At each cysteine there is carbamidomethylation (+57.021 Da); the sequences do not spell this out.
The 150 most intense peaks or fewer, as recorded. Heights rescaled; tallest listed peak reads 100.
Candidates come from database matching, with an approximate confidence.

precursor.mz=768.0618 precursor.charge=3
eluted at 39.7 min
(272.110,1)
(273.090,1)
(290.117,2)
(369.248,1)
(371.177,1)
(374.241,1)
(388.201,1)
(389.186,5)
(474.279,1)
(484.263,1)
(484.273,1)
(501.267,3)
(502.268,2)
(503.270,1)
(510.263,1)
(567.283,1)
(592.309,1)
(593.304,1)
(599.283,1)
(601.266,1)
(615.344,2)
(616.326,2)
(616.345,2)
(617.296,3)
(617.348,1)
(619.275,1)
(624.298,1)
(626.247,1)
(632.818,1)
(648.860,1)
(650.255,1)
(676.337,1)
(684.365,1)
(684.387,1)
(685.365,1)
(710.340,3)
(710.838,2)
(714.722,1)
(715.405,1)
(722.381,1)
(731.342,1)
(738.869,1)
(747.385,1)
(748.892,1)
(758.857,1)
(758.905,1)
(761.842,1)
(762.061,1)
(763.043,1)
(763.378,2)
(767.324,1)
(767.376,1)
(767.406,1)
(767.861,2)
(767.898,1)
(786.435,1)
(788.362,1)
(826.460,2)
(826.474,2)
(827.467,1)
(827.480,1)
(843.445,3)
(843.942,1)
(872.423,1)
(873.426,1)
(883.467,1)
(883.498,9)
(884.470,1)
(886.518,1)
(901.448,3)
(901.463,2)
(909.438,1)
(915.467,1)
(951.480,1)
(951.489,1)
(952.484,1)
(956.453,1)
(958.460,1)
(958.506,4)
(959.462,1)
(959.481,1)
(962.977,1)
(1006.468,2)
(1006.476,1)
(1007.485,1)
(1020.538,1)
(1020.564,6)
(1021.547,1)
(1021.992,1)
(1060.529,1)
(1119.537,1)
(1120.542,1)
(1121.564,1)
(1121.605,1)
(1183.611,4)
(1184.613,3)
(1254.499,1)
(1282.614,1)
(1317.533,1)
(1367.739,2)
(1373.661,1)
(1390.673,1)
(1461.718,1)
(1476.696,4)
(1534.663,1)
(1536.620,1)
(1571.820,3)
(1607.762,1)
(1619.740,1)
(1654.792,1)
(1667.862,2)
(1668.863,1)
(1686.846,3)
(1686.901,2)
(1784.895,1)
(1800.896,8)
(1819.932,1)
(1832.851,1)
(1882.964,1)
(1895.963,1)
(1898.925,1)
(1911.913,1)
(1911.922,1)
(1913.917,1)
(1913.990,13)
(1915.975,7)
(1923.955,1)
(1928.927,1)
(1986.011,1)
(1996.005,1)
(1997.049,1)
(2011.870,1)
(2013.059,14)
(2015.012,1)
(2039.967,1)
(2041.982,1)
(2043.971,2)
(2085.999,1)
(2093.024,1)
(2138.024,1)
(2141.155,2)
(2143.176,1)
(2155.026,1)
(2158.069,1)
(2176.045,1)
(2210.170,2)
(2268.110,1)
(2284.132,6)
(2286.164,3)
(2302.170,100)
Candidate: unidentified
Neutral mass: 2301.164 Da

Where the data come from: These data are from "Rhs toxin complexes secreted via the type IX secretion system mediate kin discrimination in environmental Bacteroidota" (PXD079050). Sample organism: Chryseobacterium nematophagum. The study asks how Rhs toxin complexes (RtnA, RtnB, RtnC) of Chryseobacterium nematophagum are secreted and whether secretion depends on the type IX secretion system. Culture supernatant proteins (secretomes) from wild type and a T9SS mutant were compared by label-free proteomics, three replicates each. The sample: material: culture supernatant (secreted proteins); genotype: wild type; time: overnight culture; extract: TCA precipitation. Protease used: trypsin. MS instrument: timsTOF HT.